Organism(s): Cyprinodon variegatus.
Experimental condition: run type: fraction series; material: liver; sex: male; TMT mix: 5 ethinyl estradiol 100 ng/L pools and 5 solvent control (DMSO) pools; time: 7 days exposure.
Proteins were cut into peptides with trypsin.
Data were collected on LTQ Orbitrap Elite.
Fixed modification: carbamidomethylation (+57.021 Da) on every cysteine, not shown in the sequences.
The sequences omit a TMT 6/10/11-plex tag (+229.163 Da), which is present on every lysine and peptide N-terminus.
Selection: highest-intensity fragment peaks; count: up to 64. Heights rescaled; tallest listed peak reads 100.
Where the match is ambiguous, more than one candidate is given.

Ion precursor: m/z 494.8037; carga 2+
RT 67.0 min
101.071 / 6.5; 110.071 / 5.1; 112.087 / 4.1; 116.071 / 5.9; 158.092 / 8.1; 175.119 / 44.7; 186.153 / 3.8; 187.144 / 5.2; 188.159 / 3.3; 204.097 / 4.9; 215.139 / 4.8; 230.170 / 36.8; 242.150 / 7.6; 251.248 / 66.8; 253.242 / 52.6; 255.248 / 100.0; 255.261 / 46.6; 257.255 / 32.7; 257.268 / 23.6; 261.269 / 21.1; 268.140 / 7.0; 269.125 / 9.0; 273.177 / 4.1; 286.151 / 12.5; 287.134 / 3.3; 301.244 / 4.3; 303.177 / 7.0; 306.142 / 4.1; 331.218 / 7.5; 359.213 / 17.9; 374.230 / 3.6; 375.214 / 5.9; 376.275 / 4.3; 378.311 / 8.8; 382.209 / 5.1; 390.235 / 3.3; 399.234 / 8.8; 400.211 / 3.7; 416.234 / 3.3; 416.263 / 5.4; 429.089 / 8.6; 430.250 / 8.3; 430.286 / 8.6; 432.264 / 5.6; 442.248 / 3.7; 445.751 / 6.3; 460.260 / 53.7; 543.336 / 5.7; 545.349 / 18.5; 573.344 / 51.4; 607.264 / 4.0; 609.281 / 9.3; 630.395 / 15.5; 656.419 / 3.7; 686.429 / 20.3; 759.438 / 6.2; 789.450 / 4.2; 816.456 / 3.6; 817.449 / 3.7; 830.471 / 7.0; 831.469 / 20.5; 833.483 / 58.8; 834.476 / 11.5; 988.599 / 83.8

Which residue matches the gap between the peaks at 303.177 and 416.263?
A gap of 113.086 fits leucine or isoleucine (L/I), residue mass 113.084.

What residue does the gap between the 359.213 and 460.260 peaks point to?
The spacing of 101.047 matches threonine (T), whose residue mass is 101.048.

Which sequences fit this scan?
1. ETLLAGR [0.90]

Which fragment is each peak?
112.087: imm R-NH3, 158.092: y1-NH3, 175.119: y1, 230.170: intact tag, 242.150: LAG internal, 286.151: y3-NH3, 303.177: y3, 331.218: a1, 359.213: b1, 399.234: y4-NH3, 416.263: y4, 432.264: a2, 442.248: b2-H2O, 460.260: b2, 545.349: a3, 573.344: b3, 630.395: y6, 686.429: b4, 988.599: parent